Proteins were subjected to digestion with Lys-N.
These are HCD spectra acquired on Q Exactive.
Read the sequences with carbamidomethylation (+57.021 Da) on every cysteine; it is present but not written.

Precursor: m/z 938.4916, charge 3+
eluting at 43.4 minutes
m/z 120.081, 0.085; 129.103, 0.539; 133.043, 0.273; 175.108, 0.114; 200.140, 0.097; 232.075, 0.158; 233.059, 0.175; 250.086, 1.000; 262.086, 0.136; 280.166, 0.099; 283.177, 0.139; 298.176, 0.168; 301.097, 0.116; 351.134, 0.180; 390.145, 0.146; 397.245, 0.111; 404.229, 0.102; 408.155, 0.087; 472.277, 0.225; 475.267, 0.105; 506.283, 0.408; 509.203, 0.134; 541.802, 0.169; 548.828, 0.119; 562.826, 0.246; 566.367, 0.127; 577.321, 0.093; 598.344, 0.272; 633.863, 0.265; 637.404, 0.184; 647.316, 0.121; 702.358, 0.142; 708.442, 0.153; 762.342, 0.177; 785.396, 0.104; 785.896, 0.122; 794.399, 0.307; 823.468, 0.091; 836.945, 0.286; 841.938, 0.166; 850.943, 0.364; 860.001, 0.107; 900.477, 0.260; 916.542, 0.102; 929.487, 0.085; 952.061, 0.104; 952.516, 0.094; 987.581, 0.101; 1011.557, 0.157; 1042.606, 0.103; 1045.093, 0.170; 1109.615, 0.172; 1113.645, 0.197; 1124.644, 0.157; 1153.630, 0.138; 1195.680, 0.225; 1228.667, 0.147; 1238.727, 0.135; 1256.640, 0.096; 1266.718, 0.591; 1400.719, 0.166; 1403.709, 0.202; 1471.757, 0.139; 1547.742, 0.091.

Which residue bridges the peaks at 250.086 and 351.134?
Gap 101.048: threonine (T), residue mass 101.048.

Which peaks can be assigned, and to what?
250.09 is y(2) +CA, 351.13 is y(3) +T, 408.16 is y(4) +G, 509.20 is y(5) +T, 1547.74 is y(16), 1011.56 is b(9), 506.28 is b(9)(2+), 1124.64 is b(10) +I, 562.83 is b(10)(2+), 1195.68 is b(11) +A, 598.34 is b(11)(2+), 1266.72 is b(12) +A, 633.86 is b(12)(2+), 860.00 is b(17)(2+), 916.54 is b(18)(2+) +L, 952.06 is b(19)(2+) +A, 987.58 is b(20)(2+) +A, 1045.09 is b(21)(2+) +D, 1109.62 is b(22)(2+) +E, 232.08 is y(2)-H2O, 390.15 is y(4)-H2O, 1238.73 is a(12), 283.18 is internal-PGK, 566.37 is internal-PGKGIL, 133.04 is immonium C(cam)

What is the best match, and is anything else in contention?
KELRDIANAIAAPGKGILAADESTGTCA
Reliability: very strong

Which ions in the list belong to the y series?
y2, y3, y4, y5 and y16.